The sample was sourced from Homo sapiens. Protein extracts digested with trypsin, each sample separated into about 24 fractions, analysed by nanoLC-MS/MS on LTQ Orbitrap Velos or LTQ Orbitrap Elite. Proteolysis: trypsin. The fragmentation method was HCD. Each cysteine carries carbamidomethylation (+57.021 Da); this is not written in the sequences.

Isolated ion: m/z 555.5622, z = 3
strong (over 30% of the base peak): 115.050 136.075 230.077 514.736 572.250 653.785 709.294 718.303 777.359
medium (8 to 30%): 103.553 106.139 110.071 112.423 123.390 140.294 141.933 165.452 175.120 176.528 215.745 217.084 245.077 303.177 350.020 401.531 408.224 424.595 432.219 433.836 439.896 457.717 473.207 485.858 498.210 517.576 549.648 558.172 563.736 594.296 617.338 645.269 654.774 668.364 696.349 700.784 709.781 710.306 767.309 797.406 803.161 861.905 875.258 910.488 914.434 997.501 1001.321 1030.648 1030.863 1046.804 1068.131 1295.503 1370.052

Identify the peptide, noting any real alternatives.
GGDEYDNHCGKEQR [99%]

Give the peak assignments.
- y1+, 175.120
- y2+, 303.177
- y3+, 432.219
- y5+, 617.338
- y6+, 777.359
- y7+, 914.434
- y7++, 457.717
- y8++, 514.736
- y9++, 572.250
- y10++, 653.785
- y11++, 718.303
- b2+, 115.050
- b3+, 230.077
- y9-NH3++, 563.736
- y10-NH3++, 645.269
- y11-H2O++, 709.294
- y11-NH3++, 709.781
- y12-NH3++, 767.309
- int. DE-CO, 217.084
- int. DE, 245.077
- imm H, 110.071
- imm Y, 136.075

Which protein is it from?
Cation-dependent mannose-6-phosphate receptor (M6PR, P20645), residues 124 to 137.

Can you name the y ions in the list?
y1, y2, y3, y5, y6, y7, y8, y9, y10 and y11.

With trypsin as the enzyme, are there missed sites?
The chain stayed uncut after K11, which makes 1.

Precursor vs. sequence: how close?
Calculation gives m/z 555.5621, hence an error of +0.2 ppm.